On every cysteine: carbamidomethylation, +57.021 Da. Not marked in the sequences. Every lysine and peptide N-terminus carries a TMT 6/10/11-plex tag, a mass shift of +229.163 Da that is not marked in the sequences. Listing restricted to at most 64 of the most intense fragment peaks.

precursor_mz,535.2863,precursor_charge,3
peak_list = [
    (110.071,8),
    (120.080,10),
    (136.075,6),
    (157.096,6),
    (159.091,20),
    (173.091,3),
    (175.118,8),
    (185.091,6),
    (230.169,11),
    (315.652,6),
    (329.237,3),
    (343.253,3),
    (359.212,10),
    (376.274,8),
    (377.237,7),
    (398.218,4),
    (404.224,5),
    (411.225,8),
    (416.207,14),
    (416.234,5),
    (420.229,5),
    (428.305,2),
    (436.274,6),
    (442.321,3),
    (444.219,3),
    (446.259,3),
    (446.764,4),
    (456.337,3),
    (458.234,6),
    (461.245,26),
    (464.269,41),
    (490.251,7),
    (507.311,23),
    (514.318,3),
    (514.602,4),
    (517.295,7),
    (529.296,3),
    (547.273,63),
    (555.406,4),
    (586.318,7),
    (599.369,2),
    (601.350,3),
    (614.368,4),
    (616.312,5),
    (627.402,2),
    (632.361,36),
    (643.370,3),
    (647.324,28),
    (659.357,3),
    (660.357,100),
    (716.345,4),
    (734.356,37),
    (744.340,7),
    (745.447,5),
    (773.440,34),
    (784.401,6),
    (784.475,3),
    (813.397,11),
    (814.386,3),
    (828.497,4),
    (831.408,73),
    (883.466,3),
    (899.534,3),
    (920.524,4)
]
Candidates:
- EMGIIPSWGGATR (firm, 99%)
Elemental formula: C68[13C]4H115N18[15N]O20S | Monoisotopic mass: 1602.8391 Da | Precursor mass error: -1.3 ppm | Protein match: Ethylmalonyl-CoA decarboxylase (ECHDC1, A0ABI7XGP5) | Residues: 186-198 | Measured neutral mass: 1602.837 Da
Peak labels: b4 = 660.357, y8 = 831.408, b3 = 547.273, y7 = 734.356, a4 = 632.361, b5 = 773.440, y6 = 647.324, y5 = 461.245, immonium W = 159.091, y8^2 = 416.207, y8-18 = 813.397, whole tag = 230.169, b1 = 359.212, y1 = 175.118, b2 = 490.251, y6-17^2 = 315.652, int. PS-28 = 157.096, int. PS = 185.091, y4 = 404.224, a5 = 745.447, y7-18 = 716.345, y10^2 = 529.296, int. AT = 173.091, y8-17 = 814.386, y5-17 = 444.219

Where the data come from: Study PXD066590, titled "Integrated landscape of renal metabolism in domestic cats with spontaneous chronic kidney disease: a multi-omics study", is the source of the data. Sampled organism(s): Felis catus. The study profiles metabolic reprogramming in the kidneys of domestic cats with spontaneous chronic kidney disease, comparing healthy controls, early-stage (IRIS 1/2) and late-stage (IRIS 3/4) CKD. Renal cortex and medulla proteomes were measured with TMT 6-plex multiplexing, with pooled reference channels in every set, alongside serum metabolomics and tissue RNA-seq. Sample conditions: material: kidney cortex. The digestion used trypsin. The instrument was Orbitrap Fusion Lumos.